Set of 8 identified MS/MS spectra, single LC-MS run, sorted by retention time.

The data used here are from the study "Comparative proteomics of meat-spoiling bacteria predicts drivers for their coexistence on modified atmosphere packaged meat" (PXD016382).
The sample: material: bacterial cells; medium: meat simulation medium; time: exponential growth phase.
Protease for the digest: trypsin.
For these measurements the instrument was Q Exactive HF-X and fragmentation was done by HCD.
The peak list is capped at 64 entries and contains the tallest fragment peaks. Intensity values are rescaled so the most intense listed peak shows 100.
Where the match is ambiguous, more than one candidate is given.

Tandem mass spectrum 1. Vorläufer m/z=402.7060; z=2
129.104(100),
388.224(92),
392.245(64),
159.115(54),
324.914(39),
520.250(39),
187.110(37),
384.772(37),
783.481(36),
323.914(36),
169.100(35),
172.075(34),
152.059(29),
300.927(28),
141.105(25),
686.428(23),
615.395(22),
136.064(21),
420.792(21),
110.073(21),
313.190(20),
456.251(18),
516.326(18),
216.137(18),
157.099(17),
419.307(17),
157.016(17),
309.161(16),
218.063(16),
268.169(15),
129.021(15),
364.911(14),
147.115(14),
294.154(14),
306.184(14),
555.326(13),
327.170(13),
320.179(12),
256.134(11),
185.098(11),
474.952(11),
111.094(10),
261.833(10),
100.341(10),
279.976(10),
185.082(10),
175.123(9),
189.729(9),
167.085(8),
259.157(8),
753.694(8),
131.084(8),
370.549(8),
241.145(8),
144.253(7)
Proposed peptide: GNIPEM(+15.99)K
P(correct): 90%
PTMs: oxidation on M6; Theoretical neutral mass: 803.3847 Da; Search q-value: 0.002; Observed mass: 803.397 Da
Ions assigned: 147.115 = y1, 172.075 = b2, 294.154 = y2, 520.250 = y4

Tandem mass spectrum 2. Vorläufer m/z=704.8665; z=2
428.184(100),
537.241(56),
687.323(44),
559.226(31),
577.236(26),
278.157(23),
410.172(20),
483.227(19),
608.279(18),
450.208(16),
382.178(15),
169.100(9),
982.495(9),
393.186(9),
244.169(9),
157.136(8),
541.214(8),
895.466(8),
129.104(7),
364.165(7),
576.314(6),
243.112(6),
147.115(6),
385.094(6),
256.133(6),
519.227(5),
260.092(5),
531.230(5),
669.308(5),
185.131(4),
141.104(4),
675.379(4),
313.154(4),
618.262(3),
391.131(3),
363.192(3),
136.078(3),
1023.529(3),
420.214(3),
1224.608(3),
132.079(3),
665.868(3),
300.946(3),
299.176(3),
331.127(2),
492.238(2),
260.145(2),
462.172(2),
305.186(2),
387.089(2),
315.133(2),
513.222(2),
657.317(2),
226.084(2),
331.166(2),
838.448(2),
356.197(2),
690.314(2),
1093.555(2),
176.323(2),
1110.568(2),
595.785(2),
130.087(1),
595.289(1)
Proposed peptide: AINQSGYVGVDSAK
P(correct): 90%
PTMs: none; Theoretical neutral mass: 1407.6994 Da; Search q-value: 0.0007; Observed mass: 1407.718 Da
Ions assigned: 129.104 = y1-18, 130.087 = y1-17, 136.078 = immonium Y, 147.115 = y1, 157.136 = a2, 185.131 = b2, 299.176 = b3, 305.186 = y3, 420.214 = y4, 675.379 = y7, 838.448 = y8, 895.466 = y9, 982.495 = y10, 1110.568 = y11, 1224.608 = y12

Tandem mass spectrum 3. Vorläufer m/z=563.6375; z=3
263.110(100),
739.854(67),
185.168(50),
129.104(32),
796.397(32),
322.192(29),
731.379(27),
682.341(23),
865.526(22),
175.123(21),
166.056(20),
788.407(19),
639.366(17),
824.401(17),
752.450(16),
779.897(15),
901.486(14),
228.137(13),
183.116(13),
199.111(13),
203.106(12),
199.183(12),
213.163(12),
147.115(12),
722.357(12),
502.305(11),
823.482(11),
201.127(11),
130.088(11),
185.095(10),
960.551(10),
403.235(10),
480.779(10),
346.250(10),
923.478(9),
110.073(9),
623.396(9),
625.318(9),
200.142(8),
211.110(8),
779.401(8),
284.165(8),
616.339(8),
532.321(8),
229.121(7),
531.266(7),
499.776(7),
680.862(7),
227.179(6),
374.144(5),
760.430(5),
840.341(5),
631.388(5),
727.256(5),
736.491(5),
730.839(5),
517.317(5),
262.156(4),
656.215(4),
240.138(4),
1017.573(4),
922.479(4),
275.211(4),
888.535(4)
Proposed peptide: LNTEDVEKEVADAKK
P(correct): 99%
PTMs: none; Theoretical neutral mass: 1687.8628 Da; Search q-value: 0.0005; Observed mass: 1687.891 Da
Ions assigned: 129.104 = y1-18, 130.088 = y1-17, 147.115 = y1, 200.142 = a2, 211.110 = b2-17, 228.137 = b2, 275.211 = y2, 346.250 = y3, 532.321 = y5, 616.339 = y11^2, 631.388 = y6, 680.862 = y12^2, 731.379 = y13^2, 760.430 = y7, 779.401 = y14-18^2, 779.897 = y14-17^2, 788.407 = y14^2, 888.535 = y8, 1017.573 = y9
Likely interfering peptide: VLDNC(+57.02)EHALHVLDR/3 at m/z 564.29, with 175.123 = y1, 213.163 = b2, 403.235 = y3, 502.305 = y4, 639.366 = y5, 752.450 = y6, 960.551 = y8

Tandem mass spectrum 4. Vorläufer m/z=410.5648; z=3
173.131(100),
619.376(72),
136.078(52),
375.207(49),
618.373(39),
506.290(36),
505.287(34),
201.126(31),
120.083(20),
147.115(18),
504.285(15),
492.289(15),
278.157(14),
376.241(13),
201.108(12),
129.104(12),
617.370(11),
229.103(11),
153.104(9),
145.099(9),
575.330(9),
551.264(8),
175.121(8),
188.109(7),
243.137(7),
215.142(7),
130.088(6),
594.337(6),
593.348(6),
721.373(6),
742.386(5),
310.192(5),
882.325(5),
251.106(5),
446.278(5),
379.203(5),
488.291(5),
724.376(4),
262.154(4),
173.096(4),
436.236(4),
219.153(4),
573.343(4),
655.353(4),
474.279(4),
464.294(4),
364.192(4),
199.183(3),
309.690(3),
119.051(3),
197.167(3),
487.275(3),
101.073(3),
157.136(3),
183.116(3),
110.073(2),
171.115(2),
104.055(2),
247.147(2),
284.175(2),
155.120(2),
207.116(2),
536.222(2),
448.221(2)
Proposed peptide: KSYLYSIPMK
P(correct): 99%
PTMs: none; Theoretical neutral mass: 1228.6526 Da; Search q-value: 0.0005; Protein's organism: Carnobacterium divergens; Observed mass: 1228.673 Da
Ions assigned: 104.055 = immonium M, 129.104 = y1-18, 130.088 = y1-17, 136.078 = immonium Y, 147.115 = y1, 188.109 = y3^2, 278.157 = y2, 364.192 = internal-SYL, 375.207 = y3, 379.203 = b3, 464.294 = a4, 474.279 = b4-18, 492.289 = b4, 575.330 = y5, 655.353 = b5, 721.373 = y6-17, 724.376 = b6-18, 742.386 = b6

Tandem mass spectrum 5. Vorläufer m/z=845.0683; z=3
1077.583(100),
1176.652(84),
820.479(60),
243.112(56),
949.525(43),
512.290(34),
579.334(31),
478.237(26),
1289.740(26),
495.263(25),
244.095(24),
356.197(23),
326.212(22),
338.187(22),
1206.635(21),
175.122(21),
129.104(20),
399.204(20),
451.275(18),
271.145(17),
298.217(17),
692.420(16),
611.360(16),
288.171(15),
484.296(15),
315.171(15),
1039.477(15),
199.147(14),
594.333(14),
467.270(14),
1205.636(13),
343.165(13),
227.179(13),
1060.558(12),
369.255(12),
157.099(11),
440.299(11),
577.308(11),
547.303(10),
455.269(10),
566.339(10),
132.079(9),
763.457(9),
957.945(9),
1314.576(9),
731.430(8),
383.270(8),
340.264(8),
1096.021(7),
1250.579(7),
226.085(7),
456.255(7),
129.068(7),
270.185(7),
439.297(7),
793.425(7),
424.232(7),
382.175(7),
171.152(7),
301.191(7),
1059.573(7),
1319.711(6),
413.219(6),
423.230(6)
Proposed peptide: GADVLYTDVWVSM(+15.99)GEEDKFAER
P(correct): 90%
PTMs: oxidation on M13; Theoretical neutral mass: 2532.1479 Da; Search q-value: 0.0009; Observed mass: 2532.183 Da
Ions assigned: 129.068 = b2, 175.122 = y1, 226.085 = b3-18, 244.095 = b3, 315.171 = a4, 343.165 = b4, 456.255 = b5, 957.945 = y16^2, 1039.477 = y17^2, 1096.021 = y18^2, 1250.579 = y11-64, 1314.576 = y11
Likely interfering peptide: GVNQLVQEGAIQLYR/2 at m/z 844.47, with 157.099 = b2, 271.145 = b3, 338.187 = y2, 399.204 = b4, 451.275 = y3, 512.290 = b5, 579.334 = y4, 611.360 = b6, 692.420 = y5, 763.457 = y6, 820.479 = y7, 949.525 = y8, 1077.583 = y9, 1176.652 = y10, 1289.740 = y11

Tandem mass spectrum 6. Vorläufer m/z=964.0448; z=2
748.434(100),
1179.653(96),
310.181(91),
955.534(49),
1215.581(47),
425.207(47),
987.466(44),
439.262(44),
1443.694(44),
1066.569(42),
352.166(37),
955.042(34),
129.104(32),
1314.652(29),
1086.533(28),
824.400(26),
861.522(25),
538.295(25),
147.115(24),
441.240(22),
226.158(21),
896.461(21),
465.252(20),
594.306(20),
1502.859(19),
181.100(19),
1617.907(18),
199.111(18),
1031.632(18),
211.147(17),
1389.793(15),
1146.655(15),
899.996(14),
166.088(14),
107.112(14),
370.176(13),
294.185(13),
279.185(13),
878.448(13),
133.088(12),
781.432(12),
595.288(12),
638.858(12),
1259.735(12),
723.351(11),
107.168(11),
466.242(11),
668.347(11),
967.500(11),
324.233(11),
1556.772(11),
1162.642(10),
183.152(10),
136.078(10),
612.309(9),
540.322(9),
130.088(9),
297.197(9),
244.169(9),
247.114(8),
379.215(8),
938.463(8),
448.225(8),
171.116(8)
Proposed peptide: KPAQNEIDAVLPLIDYK
P(correct): 99%
PTMs: none; Theoretical neutral mass: 1926.0462 Da; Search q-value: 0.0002; Observed mass: 1926.075 Da
Ions assigned: 129.104 = y1-18, 130.088 = y1-17, 136.078 = immonium Y, 147.115 = y1, 171.116 = internal-AV, 183.152 = internal-LP-28, 211.147 = internal-LP, 226.158 = b2, 279.185 = b3-18, 297.197 = b3, 310.181 = y2, 324.233 = internal-LPL, 425.207 = y3, 439.262 = internal-PLID, 538.295 = y4, 638.858 = b12^2, 668.347 = b6, 748.434 = y6, 781.432 = b7, 861.522 = y7, 878.448 = b8-18, 896.461 = b8, 899.996 = y16^2, 955.042 = precursor-18^2, 955.534 = precursor-17^2, 967.500 = b9, 1031.632 = y9, 1066.569 = b10, 1146.655 = y10, 1179.653 = b11, 1259.735 = y11, 1389.793 = b13, 1617.907 = b15

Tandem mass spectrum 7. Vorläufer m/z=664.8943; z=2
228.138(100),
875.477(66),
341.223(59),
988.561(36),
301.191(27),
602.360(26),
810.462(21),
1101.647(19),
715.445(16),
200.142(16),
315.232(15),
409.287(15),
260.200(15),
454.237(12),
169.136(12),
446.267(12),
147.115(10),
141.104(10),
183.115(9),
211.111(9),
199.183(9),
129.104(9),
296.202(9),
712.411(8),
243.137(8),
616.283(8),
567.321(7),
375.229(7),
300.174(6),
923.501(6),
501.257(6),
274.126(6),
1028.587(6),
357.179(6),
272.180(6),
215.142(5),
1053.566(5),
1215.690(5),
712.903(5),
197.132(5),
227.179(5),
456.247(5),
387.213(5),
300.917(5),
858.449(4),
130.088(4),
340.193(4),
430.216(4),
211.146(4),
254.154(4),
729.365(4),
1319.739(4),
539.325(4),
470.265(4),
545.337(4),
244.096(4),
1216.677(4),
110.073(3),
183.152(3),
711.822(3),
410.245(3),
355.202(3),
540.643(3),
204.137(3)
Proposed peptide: INLIC(+57.02)LGVADLK
P(correct): 99%
PTMs: carbamidomethylation on C5; Theoretical neutral mass: 1327.7534 Da; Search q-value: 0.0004; Protein's organism: Carnobacterium divergens; Observed mass: 1327.774 Da
Ions assigned: 129.104 = y1-18, 130.088 = y1-17, 147.115 = y1, 199.183 = internal-LI-28, 200.142 = a2, 211.111 = b2-17, 227.179 = internal-LI, 228.138 = b2, 260.200 = y2, 274.126 = internal-IC(+57.02), 341.223 = b3, 375.229 = y3, 387.213 = internal-LIC(+57.02), 430.216 = internal-C(+57.02)LGV, 446.267 = y4, 501.257 = internal-NLIC(+57.02), 545.337 = y5, 602.360 = y6, 715.445 = y7, 858.449 = y8-17, 875.477 = y8, 988.561 = y9, 1101.647 = y10, 1215.690 = y11

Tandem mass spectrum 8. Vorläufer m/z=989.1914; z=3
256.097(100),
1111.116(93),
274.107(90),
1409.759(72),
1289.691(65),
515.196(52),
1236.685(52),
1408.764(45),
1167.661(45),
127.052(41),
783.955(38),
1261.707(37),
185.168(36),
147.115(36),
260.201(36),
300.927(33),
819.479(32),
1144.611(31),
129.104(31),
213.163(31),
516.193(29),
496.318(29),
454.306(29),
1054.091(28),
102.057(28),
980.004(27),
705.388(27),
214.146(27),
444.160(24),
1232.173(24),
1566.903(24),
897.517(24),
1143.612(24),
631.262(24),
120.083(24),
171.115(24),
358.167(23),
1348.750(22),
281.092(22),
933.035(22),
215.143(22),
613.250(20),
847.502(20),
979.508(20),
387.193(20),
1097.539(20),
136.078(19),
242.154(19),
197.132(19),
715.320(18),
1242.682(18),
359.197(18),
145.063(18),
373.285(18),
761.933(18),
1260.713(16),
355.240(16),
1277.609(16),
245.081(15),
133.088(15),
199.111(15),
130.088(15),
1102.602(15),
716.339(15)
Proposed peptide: GSEIDEINNQAGVAPVKVTDDIYYLLK as its M+1 isotope
P(correct): 90%
PTMs: none; Theoretical neutral mass: 2963.5128 Da; Observed mass: 2964.552 Da (M+1 peak)
Ions assigned: 102.057 = immonium E, 127.052 = b2-18, 129.104 = y1-18, 130.088 = y1-17, 136.078 = immonium Y, 145.063 = b2, 147.115 = y1, 171.115 = internal-VA, 197.132 = internal-PV, 245.081 = internal-DE, 256.097 = b3-18, 260.201 = y2, 274.107 = b3, 358.167 = internal-EID, 359.197 = a4, 373.285 = y3, 387.193 = b4, 613.250 = b6-18, 631.262 = b6, 783.955 = y13^2, 819.479 = y14^2, 897.517 = y16^2, 933.035 = y17^2, 1054.091 = y19^2, 1102.602 = y20-17^2, 1111.116 = y20^2, 1143.612 = y9, 1144.611 = y9+i, 1167.661 = y21^2, 1232.173 = y22^2, 1242.682 = y10, 1289.691 = y23^2, 1566.903 = y13